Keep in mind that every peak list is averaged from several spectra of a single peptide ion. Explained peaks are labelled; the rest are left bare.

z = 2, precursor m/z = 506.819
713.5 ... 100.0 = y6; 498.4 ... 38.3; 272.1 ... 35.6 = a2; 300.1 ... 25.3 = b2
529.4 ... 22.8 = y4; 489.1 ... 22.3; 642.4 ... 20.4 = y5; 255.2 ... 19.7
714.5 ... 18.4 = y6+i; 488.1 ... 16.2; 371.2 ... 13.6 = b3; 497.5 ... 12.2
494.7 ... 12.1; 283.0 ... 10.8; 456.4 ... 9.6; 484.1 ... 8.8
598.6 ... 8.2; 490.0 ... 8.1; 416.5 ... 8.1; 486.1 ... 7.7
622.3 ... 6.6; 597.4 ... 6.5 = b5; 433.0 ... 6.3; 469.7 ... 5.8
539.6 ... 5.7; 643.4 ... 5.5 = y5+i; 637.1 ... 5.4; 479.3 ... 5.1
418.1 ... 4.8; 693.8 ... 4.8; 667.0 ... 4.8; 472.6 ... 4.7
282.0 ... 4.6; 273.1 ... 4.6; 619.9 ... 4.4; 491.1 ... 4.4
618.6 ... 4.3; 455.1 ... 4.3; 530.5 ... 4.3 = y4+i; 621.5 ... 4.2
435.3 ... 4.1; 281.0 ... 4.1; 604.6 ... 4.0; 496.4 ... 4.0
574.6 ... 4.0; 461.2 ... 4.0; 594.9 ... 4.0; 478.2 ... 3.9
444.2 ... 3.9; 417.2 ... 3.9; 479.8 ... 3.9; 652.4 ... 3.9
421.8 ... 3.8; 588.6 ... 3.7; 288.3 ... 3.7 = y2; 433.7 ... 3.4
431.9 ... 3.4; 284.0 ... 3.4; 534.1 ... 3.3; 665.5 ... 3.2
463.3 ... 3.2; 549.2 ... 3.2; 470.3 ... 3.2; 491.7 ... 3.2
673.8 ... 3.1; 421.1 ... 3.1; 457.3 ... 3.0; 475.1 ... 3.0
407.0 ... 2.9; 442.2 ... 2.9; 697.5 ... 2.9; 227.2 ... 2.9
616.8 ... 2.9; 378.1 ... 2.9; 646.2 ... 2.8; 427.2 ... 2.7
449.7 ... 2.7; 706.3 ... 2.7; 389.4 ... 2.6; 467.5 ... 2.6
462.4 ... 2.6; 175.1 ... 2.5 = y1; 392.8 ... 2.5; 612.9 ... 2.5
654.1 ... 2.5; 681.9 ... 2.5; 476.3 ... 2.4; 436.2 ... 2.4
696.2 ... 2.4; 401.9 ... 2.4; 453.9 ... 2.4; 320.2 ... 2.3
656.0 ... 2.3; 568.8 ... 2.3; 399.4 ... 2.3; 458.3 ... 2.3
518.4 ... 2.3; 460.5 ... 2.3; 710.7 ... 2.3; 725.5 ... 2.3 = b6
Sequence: WIAIIQLR 0.98
Modified residues: none
Molecular formula: C49H81N13O10
Calculated monoisotopic mass: 1011.6229 Da
Explained intensity: 37%

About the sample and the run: Sampled organism(s): Schizosaccharomyces pombe. MS/MS fragmentation: CID. The fragment scans are low resolution (about ±0.5 m/z).